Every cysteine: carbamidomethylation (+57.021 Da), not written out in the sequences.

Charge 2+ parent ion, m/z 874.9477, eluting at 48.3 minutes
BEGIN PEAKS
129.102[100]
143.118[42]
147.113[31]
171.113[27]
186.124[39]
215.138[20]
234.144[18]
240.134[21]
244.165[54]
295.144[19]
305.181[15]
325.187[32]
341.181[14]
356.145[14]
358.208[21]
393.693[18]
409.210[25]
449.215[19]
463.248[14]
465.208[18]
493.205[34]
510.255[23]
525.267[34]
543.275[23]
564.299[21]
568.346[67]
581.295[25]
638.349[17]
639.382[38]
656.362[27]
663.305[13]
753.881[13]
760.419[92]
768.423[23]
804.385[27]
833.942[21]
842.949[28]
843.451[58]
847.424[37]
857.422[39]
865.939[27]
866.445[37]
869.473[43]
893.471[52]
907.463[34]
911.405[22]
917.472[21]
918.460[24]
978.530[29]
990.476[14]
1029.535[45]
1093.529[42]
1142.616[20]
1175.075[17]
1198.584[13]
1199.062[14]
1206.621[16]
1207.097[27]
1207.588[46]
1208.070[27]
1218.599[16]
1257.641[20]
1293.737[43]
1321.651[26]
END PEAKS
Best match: ELGKDIWM(ox)PVTSASAK
Assignment confidence: 99%
Share of listed intensity explained: 41% | From protein: Titin (Ttn, A2ASS6) | Protein's organism: Mus musculus
Interpreted peaks: 147.113 y1 +K; 305.181 y3 +SA; 463.248 y5 +SA; 564.299 y6 +T; 760.419 y8 +PV; 907.463 y9 +M(ox); 1093.529 y10 +W; 1206.621 y11 +I; 1321.651 y12 +D; 753.881 y14++ +GK; 543.275 b5; 656.362 b6 +I; 129.102 y1-H2O; 358.208 y4-H2O; 843.451 y9-CH4SO; 1029.535 y10-CH4SO; 1142.616 y11-CH4SO; 1257.641 y12-CH4SO; 525.267 b5-H2O; 638.349 b6-H2O; 215.138 a2; 842.949 parent-CH4SO++; 865.939 parent-H2O++; 866.445 parent-NH3++

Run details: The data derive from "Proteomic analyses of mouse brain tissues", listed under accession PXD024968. Species of origin: Mus musculus. Proteins were proteolysed with trypsin. Spectra were acquired by HCD fragmentation; the instrument was Q Exactive HF.